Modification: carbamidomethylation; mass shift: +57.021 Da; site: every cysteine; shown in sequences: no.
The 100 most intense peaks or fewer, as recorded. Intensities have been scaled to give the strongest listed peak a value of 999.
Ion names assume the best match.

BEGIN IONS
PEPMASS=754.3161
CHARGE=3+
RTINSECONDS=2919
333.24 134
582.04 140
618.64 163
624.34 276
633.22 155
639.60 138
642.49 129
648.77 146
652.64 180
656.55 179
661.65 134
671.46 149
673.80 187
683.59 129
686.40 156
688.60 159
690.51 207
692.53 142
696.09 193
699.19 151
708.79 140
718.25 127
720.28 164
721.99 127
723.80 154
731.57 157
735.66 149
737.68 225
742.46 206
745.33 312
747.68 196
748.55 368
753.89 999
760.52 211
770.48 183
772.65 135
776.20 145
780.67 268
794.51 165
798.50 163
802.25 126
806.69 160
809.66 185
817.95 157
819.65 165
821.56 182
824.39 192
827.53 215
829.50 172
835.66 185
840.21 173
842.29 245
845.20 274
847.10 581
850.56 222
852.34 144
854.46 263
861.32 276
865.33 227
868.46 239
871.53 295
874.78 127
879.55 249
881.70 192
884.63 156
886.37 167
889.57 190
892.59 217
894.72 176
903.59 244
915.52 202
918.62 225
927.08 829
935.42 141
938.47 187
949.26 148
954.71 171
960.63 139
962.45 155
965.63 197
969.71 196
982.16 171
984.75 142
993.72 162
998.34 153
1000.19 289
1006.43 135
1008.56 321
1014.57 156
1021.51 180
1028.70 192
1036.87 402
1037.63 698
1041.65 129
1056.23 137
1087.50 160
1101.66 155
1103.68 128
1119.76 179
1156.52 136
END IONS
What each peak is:
- 333.24: y3
- 690.51: y6
- 861.32: y8
- 624.34: y11^2+
- 673.80: y12^2+
- 847.10: y14^2+
- 927.08: y15^2+
- 1008.56: y16^2+
- 1036.87: y17^2+
- 1087.50: y18^2+
- 748.55: precursor-H2O^3+
Proposed sequence: STGYCWCVDRDGNEIDGTR
ID confidence: 0.99
Competing matches: none
Modifications: only the fixed ones; Share of listed intensity explained: 18%; Precursor neutral mass: 2259.926 Da

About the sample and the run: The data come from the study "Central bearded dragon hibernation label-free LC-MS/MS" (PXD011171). Sample origin: Pogona vitticeps. Enzymatic digestion was performed using trypsin. Which instrument? Orbitrap Fusion Lumos. Fragment tolerance: 0.5 m/z.